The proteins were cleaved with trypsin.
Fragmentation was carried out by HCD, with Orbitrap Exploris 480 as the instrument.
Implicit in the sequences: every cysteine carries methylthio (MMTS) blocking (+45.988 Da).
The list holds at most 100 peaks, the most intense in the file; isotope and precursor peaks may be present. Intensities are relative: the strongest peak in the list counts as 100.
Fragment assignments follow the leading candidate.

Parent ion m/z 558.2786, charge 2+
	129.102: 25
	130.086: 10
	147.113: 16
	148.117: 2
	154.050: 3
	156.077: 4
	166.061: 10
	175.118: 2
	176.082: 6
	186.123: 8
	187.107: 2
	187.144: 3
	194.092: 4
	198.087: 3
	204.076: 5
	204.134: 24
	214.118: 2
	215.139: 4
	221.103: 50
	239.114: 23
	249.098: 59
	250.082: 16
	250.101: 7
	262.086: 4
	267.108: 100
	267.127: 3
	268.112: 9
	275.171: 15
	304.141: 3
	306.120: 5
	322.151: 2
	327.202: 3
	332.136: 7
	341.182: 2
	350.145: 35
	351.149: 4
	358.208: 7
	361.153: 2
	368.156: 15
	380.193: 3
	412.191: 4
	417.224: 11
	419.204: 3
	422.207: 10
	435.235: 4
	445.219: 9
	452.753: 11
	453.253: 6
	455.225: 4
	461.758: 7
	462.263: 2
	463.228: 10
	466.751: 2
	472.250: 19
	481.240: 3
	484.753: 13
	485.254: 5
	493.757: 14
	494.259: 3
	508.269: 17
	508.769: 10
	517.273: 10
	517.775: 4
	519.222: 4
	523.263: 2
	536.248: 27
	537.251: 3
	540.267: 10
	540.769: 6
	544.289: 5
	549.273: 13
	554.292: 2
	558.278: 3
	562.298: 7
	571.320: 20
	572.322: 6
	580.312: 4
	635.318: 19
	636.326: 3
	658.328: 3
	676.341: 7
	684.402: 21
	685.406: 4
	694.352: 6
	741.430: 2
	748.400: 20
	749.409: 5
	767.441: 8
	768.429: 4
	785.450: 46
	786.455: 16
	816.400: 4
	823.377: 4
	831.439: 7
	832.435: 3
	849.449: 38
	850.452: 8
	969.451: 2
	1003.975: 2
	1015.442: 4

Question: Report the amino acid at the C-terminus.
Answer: Lysine, K.

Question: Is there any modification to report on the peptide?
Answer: Yes, record oxidation on M7.

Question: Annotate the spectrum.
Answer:
  147.113 y1 +K
  204.134 y2 +G
  275.171 y3 +A
  422.207 y4 +M[Oxidation]
  536.248 y5 +N
  635.318 y6 +V
  748.400 y7 +L
  849.449 y8 +T
  493.757 y9 2+ +H
  267.108 b2 +EH
  368.156 b3 +T
  481.240 b4 +L
  580.312 b5 +V
  694.352 b6 +N
  969.451 b9 +M[Oxidation]AG
  129.102 y1-H2O
  130.086 y1-NH3
  186.123 y2-H2O
  187.107 y2-NH3
  358.208 y4-CH4SO
  472.250 y5-CH4SO
  519.222 y5-NH3
  571.320 y6-CH4SO
  684.402 y7-CH4SO
  785.450 y8-CH4SO
  831.439 y8-H2O
  461.758 y9-CH4SO 2+
  484.753 y9-H2O 2+
  249.098 b2-H2O
  350.145 b3-H2O
  463.228 b4-H2O
  562.298 b5-H2O
  676.341 b6-H2O
  823.377 b7-H2O
  412.191 b7-H2O 2+
  239.114 a2
  549.273 prec-H2O 2+
  558.278 prec 2+
  187.144 int TL-CO
  214.118 int VN
  215.139 int TL
  262.086 int NM[Oxidation]
  327.202 int LVN
  361.153 int VNM[Oxidation]
  148.117 y1 M+1
  250.101 b2-H2O M+1
  268.112 b2 M+1
  351.149 b3-H2O M+1
  462.263 y9-CH4SO 2+ M+1
  485.254 y9-H2O 2+ M+1
  494.259 y9 2+ M+1
  537.251 y5 M+1
  572.322 y6-CH4SO M+1
  636.326 y6 M+1
  685.406 y7-CH4SO M+1
  749.409 y7 M+1
  786.455 y8-CH4SO M+1
  832.435 y8-H2O M+1
  850.452 y8 M+1

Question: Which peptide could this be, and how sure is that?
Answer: EHTLVNM[Oxidation]AGK
Match probability: 99%
Also possible: nothing close

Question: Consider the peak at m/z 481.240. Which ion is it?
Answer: The ion observed at m/z 481.240 is b4. It represents the first 4 residues (EHTL), charge 1+.